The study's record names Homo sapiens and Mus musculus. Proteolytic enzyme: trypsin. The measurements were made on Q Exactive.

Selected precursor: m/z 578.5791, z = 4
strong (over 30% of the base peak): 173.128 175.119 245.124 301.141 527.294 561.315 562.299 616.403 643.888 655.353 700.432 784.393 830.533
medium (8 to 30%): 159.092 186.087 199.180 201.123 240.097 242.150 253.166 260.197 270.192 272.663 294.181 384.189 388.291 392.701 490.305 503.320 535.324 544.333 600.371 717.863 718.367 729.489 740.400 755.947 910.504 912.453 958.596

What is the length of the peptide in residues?
Residues: 19.

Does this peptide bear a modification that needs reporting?
None to report.

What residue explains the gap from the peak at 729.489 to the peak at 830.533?
Gap of 101.044 observed, consistent with residue mass 101.048 for threonine (T).

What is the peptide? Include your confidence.
IREQQEQLSLQQTIIDKLK
Certainty: very strong, 99%

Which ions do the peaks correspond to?
- y2, 260.197
- y3, 388.291
- y4, 503.320
- y5, 616.403
- y6, 729.489
- y7, 830.533
- y8, 958.596
- y10++, 600.371
- y11++, 643.888
- y12++, 700.432
- b2, 270.192
- b4, 527.294
- b5, 655.353
- b6, 784.393
- b6++, 392.701
- b7, 912.453
- y13-NH3++, 755.947
- b2-NH3, 253.166
- b6-NH3++, 384.189
- int(LS-CO), 173.128
- int(LS), 201.123
- int(QL), 242.150

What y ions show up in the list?
y2, y3, y4, y5, y6, y7, y8, y10, y11 and y12.

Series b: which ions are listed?
b2, b4, b5, b6 and b7.

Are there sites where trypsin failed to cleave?
2, namely after R2 and K17.